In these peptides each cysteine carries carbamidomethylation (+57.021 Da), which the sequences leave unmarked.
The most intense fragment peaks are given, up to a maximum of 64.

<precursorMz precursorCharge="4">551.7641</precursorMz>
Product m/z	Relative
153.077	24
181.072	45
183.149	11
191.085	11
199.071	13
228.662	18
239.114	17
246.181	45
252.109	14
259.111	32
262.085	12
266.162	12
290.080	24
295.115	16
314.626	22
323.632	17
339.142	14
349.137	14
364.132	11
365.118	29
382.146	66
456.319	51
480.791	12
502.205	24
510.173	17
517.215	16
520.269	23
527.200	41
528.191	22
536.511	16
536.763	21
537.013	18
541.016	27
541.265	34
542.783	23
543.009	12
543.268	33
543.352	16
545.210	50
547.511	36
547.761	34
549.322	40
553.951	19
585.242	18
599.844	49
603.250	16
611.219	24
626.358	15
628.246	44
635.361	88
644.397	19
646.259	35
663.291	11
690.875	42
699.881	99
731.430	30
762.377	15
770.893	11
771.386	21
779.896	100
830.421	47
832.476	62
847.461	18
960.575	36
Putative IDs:
* [+43.0058]-HNSYTCEATHKTSTSPIVK (prob. 90%)
Modifications: carbamylation on the N-terminus
Chemical formula: C92H146N28O33S
Error: -2.5 ppm
Bonds covered: 16 of 18
Residues whose order the peaks leave open: P16-I17, V18-K19
Assignments: 153.077 (a1), 181.072 (b1), 228.662 (y4++), 239.114 (TH internal), 246.181 (y2), 262.085 (TC internal), 266.162 (HK internal), 290.080 (CE internal), 295.115 (b2), 314.626 (b5-H2O++), 323.632 (b5++), 364.132 (b3-H2O), 365.118 (b3-NH3), 382.146 (b3), 456.319 (y4), 480.791 (y9++), 517.215 (a4), 520.269 (y14+++), 527.200 (b4-H2O), 543.352 (y5), 545.210 (b4), 547.511 (parent-NH3++++), 547.761 (parent-NH3++++ isotope), 549.322 (y10++), 553.951 (y15+++), 599.844 (y11++), 626.358 (y12-H2O++), 628.246 (b5-H2O), 635.361 (y12++), 644.397 (y6), 646.259 (b5), 690.875 (y13-H2O++), 699.881 (y13++), 731.430 (y7), 770.893 (y14-H2O++), 771.386 (y14-NH3++), 779.896 (y14++), 830.421 (y15++), 832.476 (y8), 960.575 (y9)

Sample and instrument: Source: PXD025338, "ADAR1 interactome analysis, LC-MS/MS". The sample was taken from Homo sapiens. Transduced HEK-293T cells lysed in 1% NP-40; anti-FLAG or anti-MYC immunoprecipitation, urea wash and 8 M urea elution; LC-MS/MS on Q Exactive, searched as human isoforms database. Digestion: trypsin. The spectra come from Q Exactive, and fragmentation was by HCD.